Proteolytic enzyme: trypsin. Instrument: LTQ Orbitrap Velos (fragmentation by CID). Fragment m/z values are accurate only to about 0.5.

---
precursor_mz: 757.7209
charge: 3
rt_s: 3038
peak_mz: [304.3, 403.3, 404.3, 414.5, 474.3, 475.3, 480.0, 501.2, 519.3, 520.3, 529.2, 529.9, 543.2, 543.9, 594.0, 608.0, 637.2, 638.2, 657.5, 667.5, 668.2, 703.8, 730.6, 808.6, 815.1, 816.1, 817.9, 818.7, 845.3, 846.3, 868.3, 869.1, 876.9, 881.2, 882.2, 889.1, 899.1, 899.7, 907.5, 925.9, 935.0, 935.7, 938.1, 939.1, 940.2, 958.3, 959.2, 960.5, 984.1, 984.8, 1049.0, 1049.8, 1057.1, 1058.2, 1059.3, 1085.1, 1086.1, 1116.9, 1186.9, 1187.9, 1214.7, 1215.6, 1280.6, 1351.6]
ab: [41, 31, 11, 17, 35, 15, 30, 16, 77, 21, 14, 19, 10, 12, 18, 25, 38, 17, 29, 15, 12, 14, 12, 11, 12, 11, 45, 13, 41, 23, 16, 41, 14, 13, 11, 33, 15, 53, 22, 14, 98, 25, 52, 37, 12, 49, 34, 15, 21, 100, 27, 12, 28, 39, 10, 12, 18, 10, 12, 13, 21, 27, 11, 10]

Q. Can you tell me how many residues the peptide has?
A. Its length is 18 residues.

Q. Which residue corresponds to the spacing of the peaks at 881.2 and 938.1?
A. Observed difference: 56.9. Matching residue: glycine (G). Residue mass: 57.0.

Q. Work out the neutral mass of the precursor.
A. Computed: 2270.141 Da. Method: (m/z − 1.00728) × 3.

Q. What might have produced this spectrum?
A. [+304.2054]-TIPGTALVEM[+15.9949]GDEYAVER
Assignment confidence: 0.99

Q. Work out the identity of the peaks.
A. 304.3 is y2 | 403.3 is y3 | 404.3 is y3 M+1 | 474.3 is y4 | 475.3 is y4 M+1 | 501.2 is b2-H2O | 519.3 is b2 | 520.3 is b2 M+1 | 543.2 is y9(2+) | 594.0 is b9(2+) | 608.0 is y10(2+) | 637.2 is y5 | 638.2 is y5 M+1 | 657.5 is y11(2+) | 667.5 is b10(2+) | 817.9 is b13(2+) | 845.3 is b6 | 846.3 is b6 M+1 | 876.9 is y16(2+) | 881.2 is y7 | 899.7 is b14(2+) | 925.9 is b15-H2O(2+) | 935.0 is b15(2+) | 938.1 is y8 | 939.1 is y8 M+1 | 984.8 is b16(2+) | 1049.0 is b17(2+)